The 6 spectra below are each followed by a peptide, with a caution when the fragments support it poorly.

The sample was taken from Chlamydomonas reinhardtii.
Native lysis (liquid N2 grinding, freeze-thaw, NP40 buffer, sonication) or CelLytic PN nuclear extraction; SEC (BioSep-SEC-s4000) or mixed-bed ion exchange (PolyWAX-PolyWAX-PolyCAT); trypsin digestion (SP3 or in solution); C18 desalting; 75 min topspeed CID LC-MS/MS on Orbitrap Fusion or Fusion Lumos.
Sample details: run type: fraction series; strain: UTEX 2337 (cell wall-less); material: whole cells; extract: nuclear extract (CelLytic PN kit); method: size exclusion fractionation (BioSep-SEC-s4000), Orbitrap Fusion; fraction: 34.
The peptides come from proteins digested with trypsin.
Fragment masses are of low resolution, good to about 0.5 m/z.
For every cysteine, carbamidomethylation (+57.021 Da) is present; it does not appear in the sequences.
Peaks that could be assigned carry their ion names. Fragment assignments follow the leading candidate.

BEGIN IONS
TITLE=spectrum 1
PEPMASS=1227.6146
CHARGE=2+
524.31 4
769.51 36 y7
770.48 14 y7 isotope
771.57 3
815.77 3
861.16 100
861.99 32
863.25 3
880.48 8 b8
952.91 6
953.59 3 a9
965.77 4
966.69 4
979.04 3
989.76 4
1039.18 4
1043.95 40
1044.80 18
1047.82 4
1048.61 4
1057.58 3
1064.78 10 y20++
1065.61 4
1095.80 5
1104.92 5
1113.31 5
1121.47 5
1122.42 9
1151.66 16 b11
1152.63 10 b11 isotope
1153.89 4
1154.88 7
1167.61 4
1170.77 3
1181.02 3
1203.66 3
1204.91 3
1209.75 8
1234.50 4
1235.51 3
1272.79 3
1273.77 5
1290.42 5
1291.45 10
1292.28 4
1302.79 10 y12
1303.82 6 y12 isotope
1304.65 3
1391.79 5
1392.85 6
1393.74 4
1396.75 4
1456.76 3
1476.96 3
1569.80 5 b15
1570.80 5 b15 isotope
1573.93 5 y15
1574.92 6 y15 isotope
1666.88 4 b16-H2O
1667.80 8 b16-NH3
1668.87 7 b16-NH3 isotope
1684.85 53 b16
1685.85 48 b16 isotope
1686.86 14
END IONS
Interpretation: NPNGPREDTGLPSAYDPAIELVK via the M+1 peak
Reliability: fairly confident, 90%

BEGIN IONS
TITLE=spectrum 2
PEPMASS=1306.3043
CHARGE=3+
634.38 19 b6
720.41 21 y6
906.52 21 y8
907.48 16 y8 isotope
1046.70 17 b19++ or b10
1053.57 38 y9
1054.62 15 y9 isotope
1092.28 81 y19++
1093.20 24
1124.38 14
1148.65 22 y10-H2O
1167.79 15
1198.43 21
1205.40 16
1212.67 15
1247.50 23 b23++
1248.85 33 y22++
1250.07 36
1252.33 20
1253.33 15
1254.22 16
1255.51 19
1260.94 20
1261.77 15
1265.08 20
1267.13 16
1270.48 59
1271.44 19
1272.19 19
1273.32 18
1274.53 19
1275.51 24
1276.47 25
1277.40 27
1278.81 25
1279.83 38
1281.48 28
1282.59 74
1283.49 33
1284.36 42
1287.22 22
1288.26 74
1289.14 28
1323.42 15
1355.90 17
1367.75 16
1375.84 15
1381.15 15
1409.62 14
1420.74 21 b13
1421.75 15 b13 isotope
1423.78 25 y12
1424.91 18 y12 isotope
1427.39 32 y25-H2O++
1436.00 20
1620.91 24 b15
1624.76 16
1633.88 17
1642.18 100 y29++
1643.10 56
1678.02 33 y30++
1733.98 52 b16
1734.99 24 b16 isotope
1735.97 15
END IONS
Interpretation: TQGYLAPAMINFLSLLGWN[Deamidated]DGTEQEIFSVEELTTK
Reliability: tentative, 50%
Competing matches: TQGYLAPAMINFLSLLGWNDGTEQEIFSVEELTTK via the M+1 peak (doubtful, 15%); TQGYLAPAMIN[Deamidated]FLSLLGWNDGTEQEIFSVEELTTK (doubtful, 15%); TQGYLAPAMINFLSLLGWNDGTEQ[Deamidated]EIFSVEELTTK (doubtful, 5%); something unlisted (doubtful, 15%)

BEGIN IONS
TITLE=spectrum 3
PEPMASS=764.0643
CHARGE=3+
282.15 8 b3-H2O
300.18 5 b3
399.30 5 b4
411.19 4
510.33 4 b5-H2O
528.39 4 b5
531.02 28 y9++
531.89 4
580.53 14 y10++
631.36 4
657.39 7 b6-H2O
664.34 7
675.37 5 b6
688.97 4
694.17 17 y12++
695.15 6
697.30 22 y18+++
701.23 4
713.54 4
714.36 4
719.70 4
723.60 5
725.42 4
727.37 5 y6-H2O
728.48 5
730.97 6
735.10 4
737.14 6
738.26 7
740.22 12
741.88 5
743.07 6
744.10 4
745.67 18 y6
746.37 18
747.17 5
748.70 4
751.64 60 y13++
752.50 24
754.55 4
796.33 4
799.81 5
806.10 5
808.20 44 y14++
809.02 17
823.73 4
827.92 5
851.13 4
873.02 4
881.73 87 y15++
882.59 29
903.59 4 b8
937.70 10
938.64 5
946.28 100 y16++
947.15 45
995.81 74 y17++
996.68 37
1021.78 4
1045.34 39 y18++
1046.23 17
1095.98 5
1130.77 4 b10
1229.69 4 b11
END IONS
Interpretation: VTVVEFLDNIVPSMDAEVRR via the M+1 peak
Reliability: confident, 98%

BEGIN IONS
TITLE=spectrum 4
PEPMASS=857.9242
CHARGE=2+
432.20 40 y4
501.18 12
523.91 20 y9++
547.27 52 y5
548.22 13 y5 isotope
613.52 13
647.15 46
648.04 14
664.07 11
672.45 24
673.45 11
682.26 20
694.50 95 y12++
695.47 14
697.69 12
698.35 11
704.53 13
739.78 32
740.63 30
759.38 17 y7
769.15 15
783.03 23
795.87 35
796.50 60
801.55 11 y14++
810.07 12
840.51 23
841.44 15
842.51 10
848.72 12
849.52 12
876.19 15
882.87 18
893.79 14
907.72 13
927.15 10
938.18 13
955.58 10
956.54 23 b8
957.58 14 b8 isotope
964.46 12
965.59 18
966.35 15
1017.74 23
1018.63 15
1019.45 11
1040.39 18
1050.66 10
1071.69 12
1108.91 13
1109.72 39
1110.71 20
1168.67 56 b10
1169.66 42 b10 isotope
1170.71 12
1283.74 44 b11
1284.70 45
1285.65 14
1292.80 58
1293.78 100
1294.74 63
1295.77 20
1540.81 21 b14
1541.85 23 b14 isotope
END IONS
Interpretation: IVDVLEMRPN[Deamidated]DAADR
Reliability: fairly confident, 90%

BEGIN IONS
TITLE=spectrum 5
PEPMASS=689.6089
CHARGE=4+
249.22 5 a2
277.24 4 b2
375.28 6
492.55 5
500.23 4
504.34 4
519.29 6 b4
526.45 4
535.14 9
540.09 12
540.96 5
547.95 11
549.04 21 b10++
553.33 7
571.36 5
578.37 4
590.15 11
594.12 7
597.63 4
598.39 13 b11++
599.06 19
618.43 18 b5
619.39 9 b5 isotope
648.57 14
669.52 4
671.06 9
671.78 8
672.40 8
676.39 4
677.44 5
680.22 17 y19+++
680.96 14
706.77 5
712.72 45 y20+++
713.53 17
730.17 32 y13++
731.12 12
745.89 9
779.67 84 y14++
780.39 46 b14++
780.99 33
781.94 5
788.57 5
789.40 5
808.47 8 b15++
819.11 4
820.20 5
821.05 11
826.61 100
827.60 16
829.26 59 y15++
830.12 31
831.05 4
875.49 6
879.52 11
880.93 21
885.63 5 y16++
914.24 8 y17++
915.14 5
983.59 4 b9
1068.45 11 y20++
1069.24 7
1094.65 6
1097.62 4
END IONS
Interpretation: LYNKVPPNGLVVYTGTIMTDDGKEK via the M+3 peak
Reliability: fairly confident, 95%

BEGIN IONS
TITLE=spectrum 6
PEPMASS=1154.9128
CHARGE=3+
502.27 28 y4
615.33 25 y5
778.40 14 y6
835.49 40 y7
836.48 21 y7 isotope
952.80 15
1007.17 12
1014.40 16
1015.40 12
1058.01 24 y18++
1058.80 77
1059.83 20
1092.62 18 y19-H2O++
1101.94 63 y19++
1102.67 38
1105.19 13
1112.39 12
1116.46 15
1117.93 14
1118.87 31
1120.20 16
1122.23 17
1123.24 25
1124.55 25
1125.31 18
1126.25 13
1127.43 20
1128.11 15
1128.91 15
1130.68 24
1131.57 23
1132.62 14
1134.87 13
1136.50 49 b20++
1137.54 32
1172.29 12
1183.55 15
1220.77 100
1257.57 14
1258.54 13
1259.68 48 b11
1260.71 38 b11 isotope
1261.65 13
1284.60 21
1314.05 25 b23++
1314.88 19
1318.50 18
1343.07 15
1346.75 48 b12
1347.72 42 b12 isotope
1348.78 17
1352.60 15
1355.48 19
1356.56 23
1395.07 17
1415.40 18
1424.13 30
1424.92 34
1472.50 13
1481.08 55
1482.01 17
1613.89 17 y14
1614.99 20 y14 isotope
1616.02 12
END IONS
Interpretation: MLVMDEADKLLSPEFQPVVEQLIGYLPDDR via the M+2 peak
Reliability: leaning, 75%
Competing matches: MLVMDEADKLLSPEFQ[Deamidated]PVVEQLIGYLPDDR via the M+1 peak (doubtful, 10%); something unlisted (doubtful, 15%)
The 1 Da shift has two readings: isotope or deamidation.